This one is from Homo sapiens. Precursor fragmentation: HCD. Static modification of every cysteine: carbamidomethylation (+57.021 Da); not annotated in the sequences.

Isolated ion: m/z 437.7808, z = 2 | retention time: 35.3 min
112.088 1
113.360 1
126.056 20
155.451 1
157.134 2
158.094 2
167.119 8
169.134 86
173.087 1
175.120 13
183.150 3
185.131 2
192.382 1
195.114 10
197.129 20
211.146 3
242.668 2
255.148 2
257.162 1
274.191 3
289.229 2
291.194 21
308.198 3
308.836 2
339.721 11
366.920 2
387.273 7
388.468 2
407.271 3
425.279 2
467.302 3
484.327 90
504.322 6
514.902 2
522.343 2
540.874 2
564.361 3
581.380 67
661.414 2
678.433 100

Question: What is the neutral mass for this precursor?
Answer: 873.547 Da [(m/z − 1.00728) × 2].

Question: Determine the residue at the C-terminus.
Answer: Arginine, symbol R.

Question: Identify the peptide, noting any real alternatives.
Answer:
- PVPPPLVR | 99%

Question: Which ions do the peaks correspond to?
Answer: 175.120 -> y1, 274.191 -> y2, 387.273 -> y3, 484.327 -> y4, 242.668 -> y4++, 581.380 -> y5, 291.194 -> y5++, 678.433 -> y6, 339.721 -> y6++, 197.129 -> b2, 158.094 -> y1-NH3, 257.162 -> y2-NH3, 467.302 -> y4-NH3, 169.134 -> a2, 167.119 -> internal PP-CO, 183.150 -> internal PL-CO, 195.114 -> internal PP, 211.146 -> internal PL, 308.198 -> internal PPL, 504.322 -> internal PPPLV, 112.088 -> imm(R-NH3)

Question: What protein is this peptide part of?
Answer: Dual specificity phosphatase 28 (DUSP28, Q4G0W2), residues 14 to 21.

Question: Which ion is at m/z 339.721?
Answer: m/z 339.721, ion y6++, the last 6 residues (PPPLVR), charge 2+.

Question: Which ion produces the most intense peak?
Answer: The peak at m/z 678.433 comes from y6, that is, the last 6 residues (PPPLVR), charge 1+.